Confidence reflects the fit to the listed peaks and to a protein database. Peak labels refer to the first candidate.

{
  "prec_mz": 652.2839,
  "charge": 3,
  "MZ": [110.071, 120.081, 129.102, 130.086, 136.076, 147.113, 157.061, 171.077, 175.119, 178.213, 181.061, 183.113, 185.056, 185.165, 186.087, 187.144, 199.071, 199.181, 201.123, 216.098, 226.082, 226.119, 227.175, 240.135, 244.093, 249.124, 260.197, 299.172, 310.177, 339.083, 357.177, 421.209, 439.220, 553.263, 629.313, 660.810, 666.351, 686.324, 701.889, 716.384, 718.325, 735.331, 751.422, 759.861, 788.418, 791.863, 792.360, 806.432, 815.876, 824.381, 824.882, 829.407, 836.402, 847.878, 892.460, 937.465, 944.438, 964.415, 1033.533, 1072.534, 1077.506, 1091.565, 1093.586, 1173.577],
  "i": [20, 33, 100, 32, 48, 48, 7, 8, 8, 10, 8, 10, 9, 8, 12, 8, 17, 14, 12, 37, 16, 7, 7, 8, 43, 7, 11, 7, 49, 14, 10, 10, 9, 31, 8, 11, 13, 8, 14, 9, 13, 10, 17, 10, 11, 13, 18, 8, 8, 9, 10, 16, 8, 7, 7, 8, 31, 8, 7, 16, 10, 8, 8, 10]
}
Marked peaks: imm(F) (120.081); y1-H2O (129.102); y1-NH3 (130.086); imm(Y) (136.076); y1 (147.113); a2 (216.098); b2-H2O (226.082); b2 (244.093); y2 (310.177); int(INE) (357.177); y3-H2O (421.209); y3 (439.220); y4 (553.263); y10++ (660.810); y5 (666.351); y11-CH4SO++ (686.324); y11++ (718.325); y12-CH4SO++ (759.861); y12++ (791.863); y12++ isotope (792.360); y6 (829.407); y7 (944.438); y8 (1072.534); y9 (1173.577)
Assignment: NEEFDM(ox)TKDYINEYK [high]
Mods: oxidation on M6; Elemental formula: C85H123N19O32S; Theoretical neutral mass: 1953.8302 Da; Precursor mass error: -0.2 ppm; Share of listed intensity explained: 62%; Measured neutral mass: 1953.830 Da

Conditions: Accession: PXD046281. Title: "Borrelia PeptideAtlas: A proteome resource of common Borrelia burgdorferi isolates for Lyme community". organism=Borreliella burgdorferi. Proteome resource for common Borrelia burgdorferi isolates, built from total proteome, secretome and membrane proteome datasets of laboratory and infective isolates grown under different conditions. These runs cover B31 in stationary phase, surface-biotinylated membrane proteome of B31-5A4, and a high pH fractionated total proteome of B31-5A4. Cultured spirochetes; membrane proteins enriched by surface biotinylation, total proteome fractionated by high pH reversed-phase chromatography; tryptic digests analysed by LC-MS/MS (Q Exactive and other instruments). Experimental condition: run type: fraction series; strain: B31-5A4; extract: total proteome, high pH reversed-phase fractionation; fraction: fraction 9.